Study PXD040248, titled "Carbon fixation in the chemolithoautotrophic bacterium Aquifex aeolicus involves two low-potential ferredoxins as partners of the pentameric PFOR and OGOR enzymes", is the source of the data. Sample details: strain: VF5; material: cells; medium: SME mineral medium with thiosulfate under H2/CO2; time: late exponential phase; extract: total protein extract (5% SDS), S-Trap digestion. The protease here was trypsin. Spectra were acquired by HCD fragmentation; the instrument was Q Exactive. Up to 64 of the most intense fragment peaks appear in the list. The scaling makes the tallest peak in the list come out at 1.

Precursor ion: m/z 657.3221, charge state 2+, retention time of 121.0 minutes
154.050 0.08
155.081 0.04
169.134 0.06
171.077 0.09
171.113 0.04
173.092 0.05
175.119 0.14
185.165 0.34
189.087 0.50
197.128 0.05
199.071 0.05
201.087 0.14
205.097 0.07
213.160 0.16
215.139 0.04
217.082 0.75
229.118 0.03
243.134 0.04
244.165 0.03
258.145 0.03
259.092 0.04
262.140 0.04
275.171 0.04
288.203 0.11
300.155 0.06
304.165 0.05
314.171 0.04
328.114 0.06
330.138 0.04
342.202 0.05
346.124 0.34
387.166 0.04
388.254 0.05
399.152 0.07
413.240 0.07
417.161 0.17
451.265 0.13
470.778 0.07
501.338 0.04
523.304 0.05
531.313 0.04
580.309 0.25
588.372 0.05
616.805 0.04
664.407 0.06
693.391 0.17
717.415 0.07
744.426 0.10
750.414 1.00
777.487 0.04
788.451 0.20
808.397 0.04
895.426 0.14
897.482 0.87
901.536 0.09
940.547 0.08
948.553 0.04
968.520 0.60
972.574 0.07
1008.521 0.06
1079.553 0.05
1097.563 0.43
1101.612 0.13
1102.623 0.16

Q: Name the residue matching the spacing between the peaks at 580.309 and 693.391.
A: Difference 113.082, in line with leucine or isoleucine (L/I) (residue mass 113.084).

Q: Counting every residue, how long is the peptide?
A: The peptide is 11 residues long.

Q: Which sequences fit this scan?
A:
1. SEEAFGLEYLR - high, 99%

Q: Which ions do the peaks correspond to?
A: 171.11: int. GL, 173.09: int. EA-CO, 175.12: y1, 189.09: a2, 199.07: b2-H2O, 201.09: int. EA, 205.10: int. FG, 215.14: int. LE-CO, 217.08: b2, 243.13: int. LE, 259.09: int. EE, 288.20: y2, 300.16: int. GLE, 328.11: b3-H2O, 346.12: b3, 399.15: b4-H2O, 417.16: b4, 451.27: y3, 580.31: y4, 693.39: y5, 750.41: y6, 897.48: y7, 968.52: y8, 1079.55: y9-H2O, 1097.56: y9
Looks chimeric with: LVEAIAESIIQK [z=2] - 213.16: b2, 275.17: y2, 342.20: b3, 388.25: y3, 413.24: b4, 501.34: y4, 588.37: y5, 717.42: y6, 788.45: y7, 901.54: y8, 972.57: y9, 1101.61: y10